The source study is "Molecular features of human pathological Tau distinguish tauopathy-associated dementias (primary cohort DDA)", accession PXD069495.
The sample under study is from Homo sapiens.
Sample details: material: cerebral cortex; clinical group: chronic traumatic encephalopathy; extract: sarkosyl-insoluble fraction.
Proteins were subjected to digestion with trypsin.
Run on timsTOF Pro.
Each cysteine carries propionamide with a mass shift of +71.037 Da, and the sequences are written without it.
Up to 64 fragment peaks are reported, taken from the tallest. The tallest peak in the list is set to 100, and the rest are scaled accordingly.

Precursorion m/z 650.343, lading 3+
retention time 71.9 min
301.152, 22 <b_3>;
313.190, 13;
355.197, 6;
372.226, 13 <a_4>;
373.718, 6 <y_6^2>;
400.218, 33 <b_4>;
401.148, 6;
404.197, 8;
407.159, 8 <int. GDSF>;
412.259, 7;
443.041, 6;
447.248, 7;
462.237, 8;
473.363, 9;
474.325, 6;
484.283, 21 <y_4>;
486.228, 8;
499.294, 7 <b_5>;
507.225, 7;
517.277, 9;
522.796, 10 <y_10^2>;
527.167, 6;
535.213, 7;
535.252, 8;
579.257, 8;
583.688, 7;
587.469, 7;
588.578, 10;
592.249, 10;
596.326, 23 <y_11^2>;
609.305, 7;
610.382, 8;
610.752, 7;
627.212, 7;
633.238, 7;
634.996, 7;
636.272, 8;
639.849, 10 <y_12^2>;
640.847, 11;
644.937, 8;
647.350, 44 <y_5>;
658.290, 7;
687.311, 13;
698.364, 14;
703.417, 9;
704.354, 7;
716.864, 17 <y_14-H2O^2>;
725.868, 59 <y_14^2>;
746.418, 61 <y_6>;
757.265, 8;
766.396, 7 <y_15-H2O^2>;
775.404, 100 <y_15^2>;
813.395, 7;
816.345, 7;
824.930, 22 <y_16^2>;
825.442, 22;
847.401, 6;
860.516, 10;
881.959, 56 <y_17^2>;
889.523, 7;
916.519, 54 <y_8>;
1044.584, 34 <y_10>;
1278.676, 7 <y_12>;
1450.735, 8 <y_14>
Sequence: SVNVVGDSFGAGIVYHLSK
Posterior probability: 99%
Molecular formula: C88H137N23O27
Theoretical neutral mass: 1948.0054 Da
Matched intensity: 64%
Backbone bonds with an ion: 11 of 18
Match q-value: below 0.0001
Protein: Excitatory amino acid transporter 2 (SLC1A2, P43004)
Residues: 480-498
Protein's organism: Homo sapiens
Measured neutral mass: 1948.007 Da